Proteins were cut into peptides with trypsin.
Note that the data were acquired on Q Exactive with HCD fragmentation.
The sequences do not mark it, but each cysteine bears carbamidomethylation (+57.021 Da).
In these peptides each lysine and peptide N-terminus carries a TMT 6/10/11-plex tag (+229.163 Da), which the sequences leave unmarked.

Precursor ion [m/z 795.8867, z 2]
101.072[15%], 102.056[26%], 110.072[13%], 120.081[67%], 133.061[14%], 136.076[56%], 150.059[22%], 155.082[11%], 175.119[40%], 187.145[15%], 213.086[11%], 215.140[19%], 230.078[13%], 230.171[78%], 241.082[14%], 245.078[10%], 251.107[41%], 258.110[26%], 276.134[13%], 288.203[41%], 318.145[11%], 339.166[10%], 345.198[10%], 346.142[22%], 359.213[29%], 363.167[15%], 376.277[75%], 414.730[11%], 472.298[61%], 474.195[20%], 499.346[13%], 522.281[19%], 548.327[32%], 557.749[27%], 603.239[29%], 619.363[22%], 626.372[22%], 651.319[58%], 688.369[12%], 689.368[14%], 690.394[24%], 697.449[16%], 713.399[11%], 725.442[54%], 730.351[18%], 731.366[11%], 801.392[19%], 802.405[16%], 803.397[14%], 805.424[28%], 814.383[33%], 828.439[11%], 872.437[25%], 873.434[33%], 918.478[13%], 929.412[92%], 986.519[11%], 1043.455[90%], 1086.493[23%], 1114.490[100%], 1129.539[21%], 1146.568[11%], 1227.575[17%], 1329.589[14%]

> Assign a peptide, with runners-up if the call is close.
YEEYDNAIITM
Probability correct: 99%

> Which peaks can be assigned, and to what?
1114.490 = b7 | 929.412 = b5 | 1043.455 = b6 | 230.171 = tag ion | 651.319 = b3 | 136.076 = imm(Y) | 251.107 = y2 | 814.383 = b4 | 102.056 = imm(E) | 1086.493 = a7 | 150.059 = y1 | 522.281 = b2 | 1227.575 = b8

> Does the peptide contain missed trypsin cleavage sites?
It has none.